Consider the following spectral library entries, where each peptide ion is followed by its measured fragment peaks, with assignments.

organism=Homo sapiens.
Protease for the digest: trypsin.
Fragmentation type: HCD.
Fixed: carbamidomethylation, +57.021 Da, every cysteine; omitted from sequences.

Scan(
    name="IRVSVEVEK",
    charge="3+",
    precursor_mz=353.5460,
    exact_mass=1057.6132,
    mz=[102.055,120.081,129.102,130.050,130.086,147.113,159.113,170.092,183.113,201.123,211.108,214.653,219.645,228.157,228.649,229.118,240.134,253.166,255.182,258.145,264.187,270.193,276.156,341.266,347.229,369.261,371.203,375.224,409.217,426.282,428.298,438.283,456.293,460.313,473.272,486.256,504.267,527.367,555.362,684.404],
    intensity=[42,9,55,7,45,78,11,6,33,32,13,22,13,9,10,21,22,43,13,70,23,33,37,9,9,13,11,31,6,6,25,40,100,6,6,41,31,33,27,11],
    ion=["Imm-E","","y1-H2O","","y1-NH3","y1","","","","int(VE-CO)","int(VE-H2O)","","b4-H2O++","","b4++","int(VE)","","b2-NH3","","y2-H2O","","b2","y2","a3","","b3","","y3","","","a4","b4-H2O","b4","","y8++","y4-H2O","y4","a5","b5","b6"]
)
Reliability: 0.99

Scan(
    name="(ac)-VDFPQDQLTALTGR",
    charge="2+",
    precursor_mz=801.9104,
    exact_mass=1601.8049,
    mz=[101.071,114.091,115.087,120.081,129.102,130.086,136.076,142.086,147.113,158.092,175.086,175.119,183.149,201.122,211.144,226.119,232.140,235.107,257.112,263.102,317.218,333.188,341.147,446.271,469.203,517.308,591.808,600.323,618.356,727.333,731.434,826.405,859.497,925.468,974.531,975.514,1040.510,1102.569,1155.525,1199.637],
    intensity=[7,9,6,100,16,7,13,15,9,10,14,15,9,6,7,21,10,29,16,7,7,14,11,13,8,9,8,24,17,9,7,9,14,7,23,7,5,7,10,43],
    ion=["Imm-Q","a1","","Imm-F","","","","b1","","y1-NH3","","y1","","","","int(PQ)","y2","int(DF-CO)","b2","int(DF)","","y3","int(PQD)","y4","int(PQDQ)","y5","y11-NH3++","y11++","y6","","y7","","y8","","y9","","","","","y11"]
)
Reliability: 0.99